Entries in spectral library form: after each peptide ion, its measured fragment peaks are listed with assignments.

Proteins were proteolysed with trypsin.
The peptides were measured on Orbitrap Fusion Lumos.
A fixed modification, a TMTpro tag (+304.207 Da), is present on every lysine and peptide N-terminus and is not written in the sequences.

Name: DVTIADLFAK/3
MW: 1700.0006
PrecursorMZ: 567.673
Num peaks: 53
120.081 21 imm. F
191.118 3 internal-FA-CO
201.123 3 internal-VT
219.113 2 internal-FA
226.815 6
226.831 4
229.118 1 internal-DL
230.170 5
232.177 1
233.164 3 internal-LF-CO
254.150 2
261.161 1 internal-LF
300.155 9 internal-IAD
301.677 8
305.214 5 tag ion
310.682 3
344.221 3
358.219 24
367.224 11
388.289 2
401.203 1 internal-TIAD
402.743 8
420.242 13 b1
450.318 3
451.253 2
451.320 60 y1
491.313 2 a2
504.348 1 y2-H2O
519.310 20 b2
521.356 3
522.357 90 y2
532.342 1
576.329 4
592.363 2 a3
601.345 2
602.347 44 b3-H2O
619.355 4
620.358 80 b3
668.425 2
669.425 43 y3
689.417 2
705.445 4 a4
715.430 5 b4-H2O
733.441 26 b4
782.506 3 y4
792.448 1
804.478 8 b5
897.539 4 y5
901.497 2 b6-H2O
918.506 4
919.505 100 b6
1004.595 1 a7
1032.590 9 b7
Match confidence: confident

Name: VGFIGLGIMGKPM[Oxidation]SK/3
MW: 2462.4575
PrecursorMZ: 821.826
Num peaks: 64
226.817 78
226.833 18
230.076 10
230.170 30
287.117 31
305.214 34 tag ion
323.226 22
345.105 8
376.288 16 a1
380.712 11
388.289 24
404.282 40 b1
406.260 9
418.298 13
437.254 10
450.316 7
451.320 37 y1
461.304 15 b2
477.132 10
493.795 12
530.261 7
538.353 7 y2
577.348 7
580.376 12 a3
608.373 31 b3
670.407 11
709.403 23
718.443 63 y4-CH4SO
721.459 31 b4
760.417 23
778.479 22 b5
782.441 37 y4
800.499 41 precursor-CH4SO³⁺
800.828 100 precursor-CH4SO³⁺ 13C
841.521 44 b11²⁺
873.495 29
922.460 8
930.537 7
932.555 7
944.178 7
948.589 12 b7
984.593 7
986.588 9
998.599 10
1031.590 9
1048.648 11
1061.667 9 b8
1085.644 9
1086.165 7
1086.634 9
1120.175 17
1121.167 21
1122.677 27
1123.177 65
1153.669 17
1155.175 25
1228.711 11
1357.755 16
1524.907 8
1546.473 9
2078.184 7
2090.246 7
2091.219 8
2154.242 8
Match confidence: confident

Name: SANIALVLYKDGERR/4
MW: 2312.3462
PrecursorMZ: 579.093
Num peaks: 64
166.113 11 y2²⁺
175.119 20 y1
226.822 11
230.170 6
259.145 37 y4²⁺
280.165 6
289.167 5
305.213 5 tag ion
323.198 3
331.220 8 y2
345.709 16
355.069 3
357.067 5
361.183 4
381.227 15
392.246 7 b1
409.897 3 y7³⁺
437.769 4
447.591 4 y8³⁺
463.283 16 b2
475.003 5
480.614 7 y9³⁺
500.255 6 y4-NH3
517.283 20 y4
518.314 5 y10³⁺
524.298 5 y6-NH3²⁺
576.324 6
577.326 100 b3
605.828 5 y7-NH3²⁺
614.342 13 y7²⁺
661.877 8 y8-H2O²⁺
662.371 8 y8-NH3²⁺
670.883 24 y8²⁺
690.409 28 b4
699.403 5
711.906 11 y9-NH3²⁺
720.082 43
720.416 63 y9²⁺
745.448 10
746.453 12
761.448 38 b5
768.446 10 y10-NH3²⁺
776.959 35 y10²⁺
803.471 5 y11-H2O²⁺
803.966 10 y11-NH3²⁺
812.477 26 y11²⁺
824.482 4 internal-LYKD
869.022 4 y12²⁺
874.531 14 b6
899.041 9 b11²⁺
923.552 4
926.040 6 y13²⁺
961.560 6 y14²⁺
973.606 4 b7
993.052 7
996.044 5
1001.560 4
1002.060 22
1005.078 4
1016.055 7
1036.636 4
1107.674 3
1168.620 3
1267.687 3
Match confidence: confident

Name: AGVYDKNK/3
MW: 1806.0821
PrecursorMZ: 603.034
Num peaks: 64
226.811 5
226.826 22
230.170 19
232.177 7
233.186 6
305.215 12 tag ion
348.257 4 a1
376.252 16 b1
388.287 10
433.271 7 b2
451.319 15 y1
499.337 21 y3²⁺
504.348 6 a3
532.342 15 b3
547.354 3 y2-H2O
548.337 3 y2-NH3
556.849 4 y4²⁺
565.363 15 y2
597.363 4 precursor-NH3³⁺
621.874 4 b6²⁺
638.380 11 y5²⁺
678.893 7 b7²⁺
687.901 11
695.406 8 b4
716.424 12 y7²⁺
745.367 3
751.944 10
787.971 5
788.465 6
789.465 14
810.431 28 b5
823.486 52
824.479 71
826.489 100
953.559 3
957.578 3
997.663 4 y3
1088.608 3
1112.688 3 y4
1120.638 4
1121.636 5
1199.659 3
1201.656 4
1202.664 4
1219.674 4
1272.719 3
1274.712 4
1275.761 5 y5
1276.735 5
1341.740 5
1343.755 3
1344.739 4
1347.761 5
1422.814 11
1484.819 33
1488.817 30
1492.844 15
1496.853 63
1498.851 27
1512.820 3
1517.806 3
1524.840 4
1525.859 5
1526.854 6
Match confidence: confident

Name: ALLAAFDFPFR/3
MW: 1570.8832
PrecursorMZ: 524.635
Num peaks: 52
120.080 41 imm. F
175.118 10 y1
191.117 10 internal-AF-CO
210.123 2 y3²⁺
217.133 6 internal-FP-CO
219.113 3 internal-AF
226.814 10
226.830 7
235.107 6 internal-FD-CO
245.127 6 internal-FP
262.155 2
263.102 10 internal-FD
283.657 2 y4²⁺
301.713 3
305.160 4 y2-NH3
305.215 3 tag ion
322.187 5 y2
334.140 5 internal-AFD
337.232 2
348.257 5 a1
375.249 2
376.251 43 b1
402.212 23 y3-NH3
402.244 1
410.171 2 internal-FDF
419.239 36 y3
461.339 7 a2
488.331 5
489.335 100 b2
548.297 2 y4-H2O
549.280 7 y4-NH3
566.307 90 y4
574.424 7 a3
601.419 4
602.419 87 b3
645.458 2 a4
664.312 3 y5-NH3
672.454 3
673.456 53 b4
681.334 42 y5
716.498 2 a5
744.493 23 b5
745.314 1
810.390 2 y6-H2O
828.402 29 y6
837.429 2
899.437 19 y7
970.476 10 y8
1006.588 2 b7
1083.548 1
1087.937 1
1323.824 1
Match confidence: confident